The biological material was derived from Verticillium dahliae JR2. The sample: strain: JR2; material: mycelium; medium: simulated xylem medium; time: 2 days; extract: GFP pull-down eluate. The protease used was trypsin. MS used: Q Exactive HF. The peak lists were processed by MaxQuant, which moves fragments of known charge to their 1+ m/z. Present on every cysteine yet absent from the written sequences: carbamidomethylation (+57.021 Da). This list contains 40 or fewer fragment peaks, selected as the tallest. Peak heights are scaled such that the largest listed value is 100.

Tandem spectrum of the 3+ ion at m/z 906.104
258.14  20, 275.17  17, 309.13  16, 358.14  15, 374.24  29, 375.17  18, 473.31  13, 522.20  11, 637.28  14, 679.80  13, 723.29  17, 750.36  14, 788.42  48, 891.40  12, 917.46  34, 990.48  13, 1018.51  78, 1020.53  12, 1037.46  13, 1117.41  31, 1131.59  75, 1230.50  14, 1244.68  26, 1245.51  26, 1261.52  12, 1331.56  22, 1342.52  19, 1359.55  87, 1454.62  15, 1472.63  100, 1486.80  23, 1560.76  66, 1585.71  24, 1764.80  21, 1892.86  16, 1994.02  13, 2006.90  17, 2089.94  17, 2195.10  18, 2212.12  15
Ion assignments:
- y2 +QK, 275.17
- y3 +V, 374.24
- y4 +V, 473.31
- y7 +GEE, 788.42
- y8 +E, 917.46
- y9 +T, 1018.51
- y10 +L, 1131.59
- y11 +I, 1244.68
- y13 +EL, 1486.80
- y17, 1994.02
- y19 +SN, 2195.10
- b3 +NPY, 375.17
- b4 +M[+15.9949], 522.20
- b9, 1117.41
- b10 +I, 1230.50
- b11 +E, 1359.55
- b12 +L, 1472.63
- b13 +I, 1585.71
- y2-NH3, 258.14
- b3-NH3, 358.14
- b11-NH3, 1342.52
- b12-H2O, 1454.62
- internal-PCHIE, 637.28
- internal-PCHIEL, 750.36
Rank 1: NPYM[+15.9949]SNPCHIELILTEGEEVVQK
Match probability: 99%
Calculated monoisotopic mass: 2715.2884 Da
Share of listed intensity explained: 71%
Cleavages seen: 14 of 22
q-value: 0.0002
Termini: one end was not made by the enzyme